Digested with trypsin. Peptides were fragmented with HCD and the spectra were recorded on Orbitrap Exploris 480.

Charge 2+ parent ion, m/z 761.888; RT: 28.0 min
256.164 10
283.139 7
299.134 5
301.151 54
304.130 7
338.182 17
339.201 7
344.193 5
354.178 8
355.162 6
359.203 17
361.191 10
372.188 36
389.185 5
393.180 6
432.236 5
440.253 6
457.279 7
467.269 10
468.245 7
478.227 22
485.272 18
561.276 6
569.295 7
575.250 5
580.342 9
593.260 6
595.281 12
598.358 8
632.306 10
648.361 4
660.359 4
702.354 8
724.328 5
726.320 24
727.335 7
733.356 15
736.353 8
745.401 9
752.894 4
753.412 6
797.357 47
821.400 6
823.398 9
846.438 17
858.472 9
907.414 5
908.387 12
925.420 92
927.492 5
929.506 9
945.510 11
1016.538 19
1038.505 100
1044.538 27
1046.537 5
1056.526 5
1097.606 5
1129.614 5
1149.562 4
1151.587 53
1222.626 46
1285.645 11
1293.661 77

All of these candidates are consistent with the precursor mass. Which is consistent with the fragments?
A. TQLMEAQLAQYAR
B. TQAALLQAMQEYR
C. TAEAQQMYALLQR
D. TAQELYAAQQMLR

TQAALLQAMQEYR, listed as B.

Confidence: 99%
Assigned peaks:
338.182  y2 +YR
595.281  y4 +QE
726.320  y5 +M
797.357  y6 +A
925.420  y7 +Q
1038.505  y8 +L
1151.587  y9 +L
1222.626  y10 +A
1293.661  y11 +A
301.151  b3 +TQA
372.188  b4 +A
485.272  b5 +L
598.358  b6 +L
907.414  y7-H2O
908.387  y7-NH3
702.354  y12-H2O++
283.139  b3-H2O
354.178  b4-H2O
355.162  b4-NH3
468.245  b5-NH3
580.342  b6-H2O
344.193  a4
457.279  a5
256.164  AAL internal
Probable second peptide in the scan: GTYALAVLTASDPSR, charge 2, m/z 761.40; its peaks: y3 359.203, b4 393.180, y10 1016.538, y11 1129.614